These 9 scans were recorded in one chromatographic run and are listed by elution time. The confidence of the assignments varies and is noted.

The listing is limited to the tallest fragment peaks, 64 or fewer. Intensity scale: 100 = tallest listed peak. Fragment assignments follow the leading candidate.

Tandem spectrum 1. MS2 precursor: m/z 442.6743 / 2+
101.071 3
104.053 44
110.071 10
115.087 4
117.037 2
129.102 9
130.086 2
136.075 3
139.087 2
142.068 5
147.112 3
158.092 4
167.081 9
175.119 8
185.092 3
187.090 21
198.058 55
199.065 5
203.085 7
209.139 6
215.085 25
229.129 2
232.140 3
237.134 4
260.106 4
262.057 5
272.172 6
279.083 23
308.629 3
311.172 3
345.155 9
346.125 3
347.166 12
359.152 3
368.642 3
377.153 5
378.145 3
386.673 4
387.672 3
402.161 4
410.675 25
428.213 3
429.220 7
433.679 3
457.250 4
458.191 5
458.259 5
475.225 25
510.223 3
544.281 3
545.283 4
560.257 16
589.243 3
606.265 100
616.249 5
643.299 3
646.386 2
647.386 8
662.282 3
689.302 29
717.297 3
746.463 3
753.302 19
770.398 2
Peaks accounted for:
- 175.119: y1
- 232.140: y2
- 347.166: y3
- 475.225: y4
- 606.265: y5
- 753.302: y6
- 377.153: y6(2+)
- 279.083: b2
- 158.092: y1-NH3
- 589.243: y5-NH3
- 689.302: y6-CH4SO
- 345.155: y6-CH4SO(2+)
- 368.642: y6-NH3(2+)
- 215.085: b2-CH4SO
- 346.125: b3-CH4SO
- 410.675: parent-CH4SO(2+)
- 260.106: int. MQ
- 101.071: immonium Q
- 104.053: immonium M
Shortlist:
* MM(ox)MQS(fo)GR: high

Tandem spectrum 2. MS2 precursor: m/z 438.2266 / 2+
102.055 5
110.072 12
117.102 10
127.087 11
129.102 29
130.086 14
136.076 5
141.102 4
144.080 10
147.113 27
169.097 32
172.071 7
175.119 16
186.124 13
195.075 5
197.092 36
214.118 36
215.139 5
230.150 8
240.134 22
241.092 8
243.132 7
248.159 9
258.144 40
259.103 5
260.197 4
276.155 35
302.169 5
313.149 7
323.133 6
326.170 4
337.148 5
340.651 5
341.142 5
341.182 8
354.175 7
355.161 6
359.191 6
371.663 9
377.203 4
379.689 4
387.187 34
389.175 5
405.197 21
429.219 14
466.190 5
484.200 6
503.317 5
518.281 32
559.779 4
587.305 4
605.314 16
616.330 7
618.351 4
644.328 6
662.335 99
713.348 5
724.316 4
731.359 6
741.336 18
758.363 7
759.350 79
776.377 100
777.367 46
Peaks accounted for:
- 147.113: y1
- 276.155: y2
- 405.197: y3
- 518.281: y4
- 605.314: y5
- 662.335: y6
- 776.377: y7
- 214.118: b2
- 129.102: y1-H2O
- 130.086: y1-NH3
- 258.144: y2-H2O
- 387.187: y3-H2O
- 587.305: y5-H2O
- 644.328: y6-H2O
- 758.363: y7-H2O
- 759.350: y7-NH3
- 379.689: y7-H2O(2+)
- 197.092: b2-NH3
- 341.142: b4-NH3
- 186.124: a2
- 429.219: parent-H2O(2+)
- 172.071: int. NG
- 215.139: int. LE-CO
- 241.092: int. NGS-H2O
- 243.132: int. LE
- 259.103: int. NGS
- 102.055: immonium E
Shortlist:
* VNGSLET(fo)K: high

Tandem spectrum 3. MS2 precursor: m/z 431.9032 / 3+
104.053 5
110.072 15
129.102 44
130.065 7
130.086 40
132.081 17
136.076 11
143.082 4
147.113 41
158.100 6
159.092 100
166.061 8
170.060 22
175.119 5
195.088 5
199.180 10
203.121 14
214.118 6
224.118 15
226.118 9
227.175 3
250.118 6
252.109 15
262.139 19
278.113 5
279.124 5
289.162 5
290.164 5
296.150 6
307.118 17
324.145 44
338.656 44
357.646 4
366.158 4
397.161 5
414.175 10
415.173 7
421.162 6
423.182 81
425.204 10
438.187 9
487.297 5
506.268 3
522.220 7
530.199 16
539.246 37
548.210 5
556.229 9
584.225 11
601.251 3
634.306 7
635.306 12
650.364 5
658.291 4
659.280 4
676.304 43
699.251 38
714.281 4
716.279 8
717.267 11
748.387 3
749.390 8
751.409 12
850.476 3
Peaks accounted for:
- 175.119: y1
- 487.297: y4
- 650.364: y5
- 751.409: y6
- 850.476: y7
- 203.121: a2
- 104.053: immonium M
- 136.076: immonium Y
Shortlist:
* MVAAAVTYSKPR: low

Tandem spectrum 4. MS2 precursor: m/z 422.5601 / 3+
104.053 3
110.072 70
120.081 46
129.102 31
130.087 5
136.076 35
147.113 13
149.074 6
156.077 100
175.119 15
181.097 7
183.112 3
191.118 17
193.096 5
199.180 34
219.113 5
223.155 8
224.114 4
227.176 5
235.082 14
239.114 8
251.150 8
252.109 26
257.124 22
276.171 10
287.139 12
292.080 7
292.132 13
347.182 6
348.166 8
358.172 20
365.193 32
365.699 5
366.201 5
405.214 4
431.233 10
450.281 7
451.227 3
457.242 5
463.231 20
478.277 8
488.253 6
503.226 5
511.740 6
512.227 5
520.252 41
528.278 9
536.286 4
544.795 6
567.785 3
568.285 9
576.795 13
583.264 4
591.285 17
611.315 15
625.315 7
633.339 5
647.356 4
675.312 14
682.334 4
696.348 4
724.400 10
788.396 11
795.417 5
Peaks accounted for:
- 156.077: y1
- 257.124: y2
- 358.172: y3
- 457.242: y4
- 528.278: y5
- 675.312: y6
- 788.396: y7
- 463.231: y8(2+)
- 520.252: y9(2+)
- 576.795: y10(2+)
- 227.176: b2
- 478.277: b4
- 239.114: y2-H2O
- 611.315: y6-CH4SO
- 724.400: y7-CH4SO
- 431.233: y8-CH4SO(2+)
- 488.253: y9-CH4SO(2+)
- 511.740: y9-NH3(2+)
- 544.795: y10-CH4SO(2+)
- 567.785: y10-H2O(2+)
- 568.285: y10-NH3(2+)
- 199.180: a2
- 450.281: a4
- 633.339: parent(2+)
- 223.155: int. HI-CO
- 224.114: int. NH-CO
- 251.150: int. HI
- 252.109: int. NH
- 365.193: int. LNH
- 512.227: int. NHIM(ox)
- 104.053: immonium M
- 110.072: immonium H
Shortlist:
* ILNHIM(ox)AVTTH: very high

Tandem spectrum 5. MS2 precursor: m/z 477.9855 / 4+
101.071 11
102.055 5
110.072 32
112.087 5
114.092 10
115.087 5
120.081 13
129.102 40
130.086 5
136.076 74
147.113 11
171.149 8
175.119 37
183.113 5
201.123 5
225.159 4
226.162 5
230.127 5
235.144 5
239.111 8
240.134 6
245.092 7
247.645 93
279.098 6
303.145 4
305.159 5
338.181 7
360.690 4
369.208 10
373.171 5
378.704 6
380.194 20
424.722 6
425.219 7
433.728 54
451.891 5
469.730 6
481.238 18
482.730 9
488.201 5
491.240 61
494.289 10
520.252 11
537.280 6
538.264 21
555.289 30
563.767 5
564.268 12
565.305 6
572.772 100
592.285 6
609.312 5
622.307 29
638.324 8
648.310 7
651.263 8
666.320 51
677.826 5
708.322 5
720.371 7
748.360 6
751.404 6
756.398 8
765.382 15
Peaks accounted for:
- 175.119: y1
- 494.289: y3
- 247.645: y3(2+)
- 609.312: y4
- 305.159: y4(2+)
- 369.208: y5(2+)
- 433.728: y6(2+)
- 491.240: y7(2+)
- 572.772: y8(2+)
- 622.307: y9(2+)
- 380.194: b3
- 481.238: b4
- 538.264: b5
- 666.320: b6
- 765.382: b7
- 708.322: b12(2+)
- 592.285: y4-NH3
- 720.371: y5-NH3
- 360.690: y5-NH3(2+)
- 424.722: y6-H2O(2+)
- 425.219: y6-NH3(2+)
- 482.730: y7-NH3(2+)
- 563.767: y8-H2O(2+)
- 564.268: y8-NH3(2+)
- 677.826: y10-NH3(2+)
- 520.252: b5-H2O
- 648.310: b6-H2O
- 748.360: b7-NH3
- 114.092: a1
- 638.324: a6
- 279.098: int. YD
- 373.171: int. DEK
- 488.201: int. DEKD
- 101.071: immonium Q
- 102.055: immonium E
- 110.072: immonium H
- 112.087: immonium R-NH3
- 136.076: immonium Y
Shortlist:
* (fo)-ITHTGQVYDEKDYRR: moderate
* IT(fo)HTGQVYDEKDYRR: very low
These differ only in where the modification sits.

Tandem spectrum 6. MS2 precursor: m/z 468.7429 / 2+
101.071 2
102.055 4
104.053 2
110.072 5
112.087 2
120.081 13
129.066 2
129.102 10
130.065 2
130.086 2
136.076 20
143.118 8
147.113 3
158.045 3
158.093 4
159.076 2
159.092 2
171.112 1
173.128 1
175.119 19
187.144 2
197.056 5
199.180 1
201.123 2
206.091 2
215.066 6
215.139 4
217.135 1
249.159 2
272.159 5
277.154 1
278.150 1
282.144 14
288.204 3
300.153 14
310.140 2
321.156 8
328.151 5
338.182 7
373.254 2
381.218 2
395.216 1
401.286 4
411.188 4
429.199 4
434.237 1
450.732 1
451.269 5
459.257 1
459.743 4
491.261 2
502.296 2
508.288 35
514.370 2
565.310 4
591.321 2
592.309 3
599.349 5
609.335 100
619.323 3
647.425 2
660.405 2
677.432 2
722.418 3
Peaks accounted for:
- 175.119: y1
- 338.182: y2
- 451.269: y3
- 508.288: y4
- 609.335: y5
- 722.418: y6
- 158.045: b1
- 215.066: b2
- 328.151: b3
- 429.199: b4
- 158.093: y1-NH3
- 321.156: y2-NH3
- 434.237: y3-NH3
- 491.261: y4-NH3
- 591.321: y5-H2O
- 592.309: y5-NH3
- 381.218: y7-H2O(2+)
- 197.056: b2-H2O
- 310.140: b3-H2O
- 411.188: b4-H2O
- 300.153: a3
- 143.118: int. GI-CO
- 159.076: int. TG
- 171.112: int. GI
- 187.144: int. IT-CO
- 215.139: int. IT
- 249.159: int. LY-CO
- 272.159: int. GIT
- 277.154: int. LY
- 102.055: immonium E
- 112.087: immonium R-NH3
- 136.076: immonium Y
Shortlist:
* (fo)-EGITGLYR: high

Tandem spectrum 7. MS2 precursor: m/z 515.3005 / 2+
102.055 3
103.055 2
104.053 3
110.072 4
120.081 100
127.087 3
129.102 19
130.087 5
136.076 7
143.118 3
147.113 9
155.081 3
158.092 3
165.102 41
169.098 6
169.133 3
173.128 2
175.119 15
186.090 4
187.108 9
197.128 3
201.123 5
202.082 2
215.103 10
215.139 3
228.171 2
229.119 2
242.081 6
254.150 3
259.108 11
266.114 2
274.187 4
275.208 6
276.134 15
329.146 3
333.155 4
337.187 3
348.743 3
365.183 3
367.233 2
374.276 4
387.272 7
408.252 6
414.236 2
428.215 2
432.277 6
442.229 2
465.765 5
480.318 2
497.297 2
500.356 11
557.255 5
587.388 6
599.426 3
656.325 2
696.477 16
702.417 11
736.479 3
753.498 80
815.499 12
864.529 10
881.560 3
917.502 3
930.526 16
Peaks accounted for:
- 147.113: y1
- 275.208: y2
- 374.276: y3
- 587.388: y5
- 702.417: y6
- 815.499: y7
- 408.252: y7(2+)
- 930.526: y8
- 465.765: y8(2+)
- 215.103: b2
- 557.255: b5
- 656.325: b6
- 129.102: y1-H2O
- 130.087: y1-NH3
- 187.108: a2
Shortlist:
* VDLDNVVKK: very high

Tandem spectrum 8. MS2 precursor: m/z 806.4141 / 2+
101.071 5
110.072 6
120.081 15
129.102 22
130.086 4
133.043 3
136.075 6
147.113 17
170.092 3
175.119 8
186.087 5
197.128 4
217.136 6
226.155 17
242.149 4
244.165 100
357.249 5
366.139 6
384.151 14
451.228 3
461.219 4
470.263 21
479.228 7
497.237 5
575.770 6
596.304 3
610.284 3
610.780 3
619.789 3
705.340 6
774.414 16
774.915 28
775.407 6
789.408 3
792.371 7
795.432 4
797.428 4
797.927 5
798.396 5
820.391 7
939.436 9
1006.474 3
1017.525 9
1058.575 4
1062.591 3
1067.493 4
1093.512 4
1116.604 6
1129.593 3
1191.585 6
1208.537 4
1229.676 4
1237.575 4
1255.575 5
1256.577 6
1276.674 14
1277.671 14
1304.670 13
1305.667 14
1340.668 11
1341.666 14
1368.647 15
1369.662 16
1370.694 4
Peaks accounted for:
- 147.113: y1
- 244.165: y2
- 357.249: y3
- 705.340: b5
- 792.371: b6
- 939.436: b7
- 1067.493: b8
- 1255.575: b10
- 1368.647: b11
- 129.102: y1-H2O
- 130.086: y1-NH3
- 226.155: y2-H2O
- 461.219: b7-H2O(2+)
- 575.770: b9-H2O(2+)
- 1237.575: b10-H2O
- 1340.668: a11
- 774.414: parent-CH4SO(2+)
- 101.071: immonium Q
- 120.081: immonium F
- 136.075: immonium Y
- 774.915: parent-CH4SO(2+) isotope
- 1256.577: b10 isotope
- 1341.666: a11 isotope
- 1369.662: b11 isotope
Shortlist:
* (fo)-RPM(ox)LYSFQTSLPK: moderate

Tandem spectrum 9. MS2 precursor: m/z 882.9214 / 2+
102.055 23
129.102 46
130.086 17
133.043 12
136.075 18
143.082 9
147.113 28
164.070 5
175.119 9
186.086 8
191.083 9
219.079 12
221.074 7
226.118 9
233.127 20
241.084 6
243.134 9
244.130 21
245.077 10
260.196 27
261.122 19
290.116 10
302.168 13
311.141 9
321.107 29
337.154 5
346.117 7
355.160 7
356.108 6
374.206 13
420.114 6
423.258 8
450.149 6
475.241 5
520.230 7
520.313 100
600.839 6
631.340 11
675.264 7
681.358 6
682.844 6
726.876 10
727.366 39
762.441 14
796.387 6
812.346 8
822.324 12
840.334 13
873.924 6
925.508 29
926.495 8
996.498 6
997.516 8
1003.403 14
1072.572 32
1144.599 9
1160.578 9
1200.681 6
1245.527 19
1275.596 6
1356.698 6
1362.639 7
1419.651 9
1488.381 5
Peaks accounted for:
- 147.113: y1
- 260.196: y2
- 423.258: y3
- 520.313: y4
- 762.441: y6
- 925.508: y7
- 1072.572: y8
- 1200.681: y9
- 600.839: y9(2+)
- 321.107: b2
- 450.149: b3
- 840.334: b6
- 1003.403: b7
- 1245.527: b9
- 129.102: y1-H2O
- 130.086: y1-NH3
- 631.340: y5-H2O
- 675.264: b5-H2O
- 822.324: b6-H2O
- 164.070: a1
- 812.346: a6
- 873.924: parent-H2O(2+)
- 233.127: int. PY-CO
- 243.134: int. LE
- 244.130: int. DK
- 245.077: int. ED
- 261.122: int. PY
- 311.141: int. FY
- 374.206: int. PYL
- 102.055: immonium E
- 136.075: immonium Y
Shortlist:
* (fo)-YEEDKFYLEPYLK: high

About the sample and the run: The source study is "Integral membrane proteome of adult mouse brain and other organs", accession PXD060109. The sample analysed here came from Mus musculus. Recorded for this sample: genotype: wild type; material: heart; extract: integral membrane fraction (carbonate-extracted); time: adult. The proteins were cleaved with trypsin.